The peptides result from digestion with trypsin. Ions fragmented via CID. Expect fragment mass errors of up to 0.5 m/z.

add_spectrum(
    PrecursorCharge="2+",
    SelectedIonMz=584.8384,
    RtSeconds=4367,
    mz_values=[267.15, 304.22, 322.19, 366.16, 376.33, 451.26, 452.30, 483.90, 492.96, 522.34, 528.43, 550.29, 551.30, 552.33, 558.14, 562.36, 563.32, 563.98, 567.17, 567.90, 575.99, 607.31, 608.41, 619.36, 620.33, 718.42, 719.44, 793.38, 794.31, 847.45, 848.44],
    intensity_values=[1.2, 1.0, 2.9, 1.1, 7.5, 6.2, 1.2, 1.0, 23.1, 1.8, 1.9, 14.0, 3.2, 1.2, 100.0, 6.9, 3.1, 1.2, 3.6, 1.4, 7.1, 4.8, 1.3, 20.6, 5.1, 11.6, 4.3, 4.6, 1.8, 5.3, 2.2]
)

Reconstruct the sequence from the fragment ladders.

The precursor sits at m/z 584.8384 with charge 2+, so the neutral mass is 1167.662 Da.

Series: y; read from: C-terminus; start: water plus a proton (19.018):
y1 376.33: +357.31 = K(+229.16)
y2 562.36: +186.03 = W
y3 619.36: +57.00 = G
y4 718.42: +99.06 = V
y5 847.45: +129.03 = E
Gap from the last y ion to MH+: 321.22 = residues left unassigned

From the N-terminus, the b series, with one proton (1.007) as its origin:
b(n) 322.19: +321.18 = residues left unassigned
b(n) 451.26: +129.07 = E
b(n) 550.29: +99.03 = V
b(n) 607.31: +57.02 = G
b(n) 793.38: +186.07 = W
End of the b ladder to MH+ - H2O: 357.28 = K(+229.16)

Putting the steps together: (321.18 Da)EVGWK(tmt). This is not a full sequence.

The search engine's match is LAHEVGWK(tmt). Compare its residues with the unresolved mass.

321.18 = LAH (calculated 321.180)
Total: 1167.660 Da calculated, 1167.662 Da from the precursor.

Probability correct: 99%
Fragment assignments:
322.19 → b3
376.33 → y1
451.26 → b4
452.30 → b4 isotope
492.96 → y6 2+
550.29 → b5
551.30 → b5 isotope
562.36 → y2
563.32 → y2 isotope
575.99 → precursor-H2O 2+
607.31 → b6
608.41 → b6 isotope
619.36 → y3
620.33 → y3 isotope
718.42 → y4
719.44 → y4 isotope
793.38 → b7
794.31 → b7 isotope
847.45 → y5
848.44 → y5 isotope